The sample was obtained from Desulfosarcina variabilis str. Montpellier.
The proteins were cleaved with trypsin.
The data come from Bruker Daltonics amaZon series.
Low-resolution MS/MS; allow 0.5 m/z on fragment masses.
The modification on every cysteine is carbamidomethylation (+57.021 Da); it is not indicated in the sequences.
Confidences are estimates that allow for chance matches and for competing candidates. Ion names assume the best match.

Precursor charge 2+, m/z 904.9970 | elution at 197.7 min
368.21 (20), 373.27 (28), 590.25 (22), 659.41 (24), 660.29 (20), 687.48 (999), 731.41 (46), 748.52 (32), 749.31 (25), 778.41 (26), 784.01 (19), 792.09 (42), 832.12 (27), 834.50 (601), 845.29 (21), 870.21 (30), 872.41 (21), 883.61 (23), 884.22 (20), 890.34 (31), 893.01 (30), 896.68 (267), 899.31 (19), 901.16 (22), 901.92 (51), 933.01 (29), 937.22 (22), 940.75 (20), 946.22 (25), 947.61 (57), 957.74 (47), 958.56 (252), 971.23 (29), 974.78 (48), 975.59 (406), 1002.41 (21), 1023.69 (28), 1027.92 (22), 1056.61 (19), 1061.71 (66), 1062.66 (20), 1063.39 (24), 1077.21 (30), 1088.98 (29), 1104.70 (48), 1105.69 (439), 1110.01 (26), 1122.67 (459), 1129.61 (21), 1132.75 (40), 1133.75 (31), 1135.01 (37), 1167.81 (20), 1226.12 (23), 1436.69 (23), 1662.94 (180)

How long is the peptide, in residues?
Residues: 15.

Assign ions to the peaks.
373.27 (y3); 590.25 (y5); 687.48 (y6); 834.50 (y7); 1061.71 (y9); 1132.75 (y10); 792.09 (y13²⁺); 748.52 (b6); 975.59 (b8); 1122.67 (b9); 1436.69 (b12); 1662.94 (b14); 659.41 (b5-H2O); 731.41 (b6-NH3); 958.56 (b8-NH3); 1104.70 (b9-H2O); 1105.69 (b9-NH3); 1062.66 (y9 M+1); 1133.75 (y10 M+1)

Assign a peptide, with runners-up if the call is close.
ILWTYANLFPGCLIK
Certainty: confident, 99%
Other candidates: none found